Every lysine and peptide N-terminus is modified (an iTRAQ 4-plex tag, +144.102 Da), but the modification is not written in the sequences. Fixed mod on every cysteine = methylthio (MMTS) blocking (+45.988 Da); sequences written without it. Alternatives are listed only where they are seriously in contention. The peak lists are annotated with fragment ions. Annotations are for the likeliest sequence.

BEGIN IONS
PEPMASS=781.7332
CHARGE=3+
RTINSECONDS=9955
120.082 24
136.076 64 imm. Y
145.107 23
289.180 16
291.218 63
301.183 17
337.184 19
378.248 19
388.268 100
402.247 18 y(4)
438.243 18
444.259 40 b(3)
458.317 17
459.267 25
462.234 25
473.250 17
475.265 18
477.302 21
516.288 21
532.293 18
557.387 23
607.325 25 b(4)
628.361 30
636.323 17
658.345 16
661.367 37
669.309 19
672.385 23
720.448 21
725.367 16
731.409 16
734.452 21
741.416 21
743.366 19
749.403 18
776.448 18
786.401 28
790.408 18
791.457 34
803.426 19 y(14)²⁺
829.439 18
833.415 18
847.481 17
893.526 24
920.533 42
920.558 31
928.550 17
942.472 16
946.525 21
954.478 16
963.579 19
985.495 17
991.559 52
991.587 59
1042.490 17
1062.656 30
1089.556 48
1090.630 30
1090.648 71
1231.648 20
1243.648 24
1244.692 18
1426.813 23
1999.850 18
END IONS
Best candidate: ALDYMSGMVDEAEKLAGVR
Match probability: 90%
Mods: only the fixed ones
Calculated monoisotopic mass: 2342.1854 Da
Precursor error: -3.2 ppm
Bond coverage: 4 of 18
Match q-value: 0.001
Source protein: Oligoendopeptidase F (DN052_09705, A0A2W1KG32)
Measured neutral mass: 2342.178 Da
Residues whose order the peaks leave open: A1-D3, S6-L15, A16-R19

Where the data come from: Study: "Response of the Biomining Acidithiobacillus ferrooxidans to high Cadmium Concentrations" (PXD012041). The sample originates from Acidithiobacillus ferrooxidans ATCC 53993. Cells washed, sonicated; proteins precipitated, reduced (TCEP), alkylated (MMTS), trypsin-digested, iTRAQ 4-plex labelled (114 control, 115 adapted 100 mM CdSO4, 116 75 mM CdSO4 shock), pooled; nanoLC C18 250 min gradient, TripleTOF 5600 IDA. The sample: strain: ATCC 53993; material: cells; itraq mix: control (114), adapted to 100 mM CdSO4 (115), 60 min shock in 75 mM CdSO4 (116). Protease: trypsin. Acquired on TripleTOF 5600.